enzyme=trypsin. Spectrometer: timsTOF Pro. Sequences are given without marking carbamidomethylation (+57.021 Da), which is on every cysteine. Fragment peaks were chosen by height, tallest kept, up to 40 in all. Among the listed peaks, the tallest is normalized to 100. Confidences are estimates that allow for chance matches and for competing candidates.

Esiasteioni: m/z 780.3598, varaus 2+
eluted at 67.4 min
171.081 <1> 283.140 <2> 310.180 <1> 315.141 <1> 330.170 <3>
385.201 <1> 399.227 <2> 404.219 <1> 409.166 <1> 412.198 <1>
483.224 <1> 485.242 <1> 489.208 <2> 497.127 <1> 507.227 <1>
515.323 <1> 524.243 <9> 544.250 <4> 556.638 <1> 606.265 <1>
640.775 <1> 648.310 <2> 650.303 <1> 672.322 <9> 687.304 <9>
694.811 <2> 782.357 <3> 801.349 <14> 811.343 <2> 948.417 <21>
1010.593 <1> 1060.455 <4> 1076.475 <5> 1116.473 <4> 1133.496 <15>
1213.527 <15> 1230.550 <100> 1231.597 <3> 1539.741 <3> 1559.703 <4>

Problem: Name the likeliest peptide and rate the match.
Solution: TDLPGQFNYFSDR
Match probability: 99%

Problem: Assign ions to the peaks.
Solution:
y(4)	524.243
y(5)	687.304
y(6)	801.349
y(7)	948.417
y(8)	1076.475
y(9)	1133.496
y(10)	1230.550
y(11)^2	672.322
y(9)-17	1116.473
y(10)-17	1213.527
prec	1559.703
PGQ internal	283.140
PGQFN internal	544.250

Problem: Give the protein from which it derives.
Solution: Lipocalin 15 (lcn15, A0A8K9VD54, Oncorhynchus mykiss), residues 92 to 104 (not unique: other genes encoding it, 2).